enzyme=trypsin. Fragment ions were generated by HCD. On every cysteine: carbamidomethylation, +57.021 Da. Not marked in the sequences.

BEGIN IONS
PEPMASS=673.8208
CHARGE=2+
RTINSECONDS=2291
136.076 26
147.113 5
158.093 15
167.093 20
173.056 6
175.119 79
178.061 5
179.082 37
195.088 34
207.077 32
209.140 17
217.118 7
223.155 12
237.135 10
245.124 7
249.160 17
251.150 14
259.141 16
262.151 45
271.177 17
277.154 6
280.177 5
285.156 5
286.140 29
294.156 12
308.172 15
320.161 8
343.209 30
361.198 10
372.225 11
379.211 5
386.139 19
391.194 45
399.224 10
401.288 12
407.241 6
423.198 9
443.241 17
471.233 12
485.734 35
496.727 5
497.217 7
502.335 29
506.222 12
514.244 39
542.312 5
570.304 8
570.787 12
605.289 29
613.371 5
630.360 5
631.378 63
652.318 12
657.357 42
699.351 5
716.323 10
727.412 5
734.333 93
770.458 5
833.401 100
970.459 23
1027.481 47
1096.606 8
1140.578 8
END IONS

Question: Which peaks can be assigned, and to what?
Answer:
m/z 175.119: y1
m/z 262.151: y2
m/z 391.194: y3
m/z 506.222: y4
m/z 605.289: y5
m/z 734.333: y6
m/z 833.401: y7
m/z 970.459: y8
m/z 485.734: y8^2
m/z 1027.481: y9
m/z 570.787: y10^2
m/z 207.077: b1
m/z 320.161: b2
m/z 514.244: b4
m/z 158.093: y1-NH3
m/z 245.124: y2-NH3
m/z 716.323: y6-H2O
m/z 179.082: a1
m/z 167.093: internal GH-CO
m/z 195.088: internal GH
m/z 209.140: internal HV-CO
m/z 237.135: internal HV
m/z 294.156: internal GHV
m/z 308.172: internal LGH
m/z 407.241: internal LGHV
m/z 423.198: internal GHVE
m/z 136.076: imm(Y)

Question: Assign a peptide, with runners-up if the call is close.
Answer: [Carbamyl]-YLGHVEVDESR
Confidence: near certain, 99%
Further peaks fit a co-eluting peptide: HLQLQGLVDPAR (2+, m/z 673.88): b2 251.150, y3 343.209, b3 379.211, y7 727.412, y10 1096.606